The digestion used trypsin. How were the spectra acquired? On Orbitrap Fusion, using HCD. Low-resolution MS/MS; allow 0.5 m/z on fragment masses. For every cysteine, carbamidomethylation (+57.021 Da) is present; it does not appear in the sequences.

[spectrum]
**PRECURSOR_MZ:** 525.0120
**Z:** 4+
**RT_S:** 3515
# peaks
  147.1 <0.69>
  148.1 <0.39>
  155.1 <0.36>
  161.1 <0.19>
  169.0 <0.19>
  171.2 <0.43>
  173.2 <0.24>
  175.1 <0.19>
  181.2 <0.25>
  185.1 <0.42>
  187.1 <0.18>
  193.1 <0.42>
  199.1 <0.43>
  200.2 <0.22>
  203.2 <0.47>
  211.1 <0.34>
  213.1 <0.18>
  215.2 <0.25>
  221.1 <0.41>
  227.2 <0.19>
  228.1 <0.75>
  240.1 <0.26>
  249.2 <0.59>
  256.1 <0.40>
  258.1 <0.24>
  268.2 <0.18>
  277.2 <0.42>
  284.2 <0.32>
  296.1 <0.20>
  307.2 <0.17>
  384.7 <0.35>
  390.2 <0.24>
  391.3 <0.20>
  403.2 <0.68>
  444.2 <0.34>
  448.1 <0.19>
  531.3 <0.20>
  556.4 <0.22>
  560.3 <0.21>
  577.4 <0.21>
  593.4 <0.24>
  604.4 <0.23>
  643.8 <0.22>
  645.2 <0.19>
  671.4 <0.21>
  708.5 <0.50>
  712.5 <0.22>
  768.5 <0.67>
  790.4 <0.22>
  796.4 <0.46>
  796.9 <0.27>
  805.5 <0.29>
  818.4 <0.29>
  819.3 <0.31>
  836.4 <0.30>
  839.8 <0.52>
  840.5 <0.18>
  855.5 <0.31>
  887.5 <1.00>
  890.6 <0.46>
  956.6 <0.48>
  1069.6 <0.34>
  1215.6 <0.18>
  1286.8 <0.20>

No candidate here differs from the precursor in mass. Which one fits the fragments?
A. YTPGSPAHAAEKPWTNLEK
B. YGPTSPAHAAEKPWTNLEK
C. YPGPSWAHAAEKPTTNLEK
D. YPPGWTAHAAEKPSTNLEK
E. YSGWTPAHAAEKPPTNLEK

YGPTSPAHAAEKPWTNLEK, labeled B. The b and y ion matches total 14 for A, 16 for B, 4 for C, 3 for D and 3 for E.

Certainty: very high, 99%
Ions assigned: y1 at 147.1, y5 at 604.4, y6 at 790.4, y7 at 887.5, y7++ at 444.2, y10 at 1215.6, y11 at 1286.8, y11++ at 643.8, y12++ at 712.5, y14++ at 796.4, y14+++ at 531.3, y15++ at 839.8, y15+++ at 560.3, y16++ at 890.6, b2 at 221.1, y2-H2O at 258.1, a2 at 193.1